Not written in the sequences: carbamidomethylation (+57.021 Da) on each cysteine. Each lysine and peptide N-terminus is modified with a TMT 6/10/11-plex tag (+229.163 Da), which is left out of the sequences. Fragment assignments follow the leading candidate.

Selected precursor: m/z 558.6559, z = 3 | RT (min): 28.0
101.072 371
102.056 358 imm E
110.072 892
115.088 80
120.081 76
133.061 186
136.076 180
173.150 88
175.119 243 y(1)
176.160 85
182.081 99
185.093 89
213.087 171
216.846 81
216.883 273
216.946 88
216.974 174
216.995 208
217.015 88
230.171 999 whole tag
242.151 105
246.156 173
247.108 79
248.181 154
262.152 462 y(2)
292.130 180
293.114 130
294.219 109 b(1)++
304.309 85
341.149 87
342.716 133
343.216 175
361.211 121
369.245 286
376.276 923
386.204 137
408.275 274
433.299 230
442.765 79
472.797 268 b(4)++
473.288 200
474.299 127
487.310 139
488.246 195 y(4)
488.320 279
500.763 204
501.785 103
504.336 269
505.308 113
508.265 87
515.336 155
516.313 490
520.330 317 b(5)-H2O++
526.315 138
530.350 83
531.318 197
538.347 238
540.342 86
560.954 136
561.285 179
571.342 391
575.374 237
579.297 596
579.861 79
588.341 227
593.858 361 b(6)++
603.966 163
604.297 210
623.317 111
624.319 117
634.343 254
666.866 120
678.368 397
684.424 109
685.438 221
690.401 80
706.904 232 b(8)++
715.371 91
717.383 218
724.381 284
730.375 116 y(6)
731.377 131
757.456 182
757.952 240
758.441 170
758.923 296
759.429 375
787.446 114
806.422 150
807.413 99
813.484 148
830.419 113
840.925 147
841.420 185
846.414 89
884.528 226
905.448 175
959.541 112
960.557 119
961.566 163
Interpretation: KLEDLEPESR
Estimated probability: 0.90
Modifications: only the fixed ones | Chemical formula: C67[13C]8H126N16[15N]2O24 | Precursor mass error: +3.4 ppm | Matched intensity: 18% | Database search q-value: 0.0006 | Protein match: Large ribosomal subunit protein mL54 (Mrpl54, A6K8A2) | Residues: 103-112 | Taxon: Rattus norvegicus | Neutral mass: 1672.946 Da | Order taken from the database: L2-D4, L5-E6, P7-E8

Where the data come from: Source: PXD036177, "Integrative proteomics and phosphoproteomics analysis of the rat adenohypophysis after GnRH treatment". This one is from Rattus norvegicus. Proteins were proteolysed with trypsin. The instrument in this experiment was Q Exactive HF; ions were fragmented by HCD.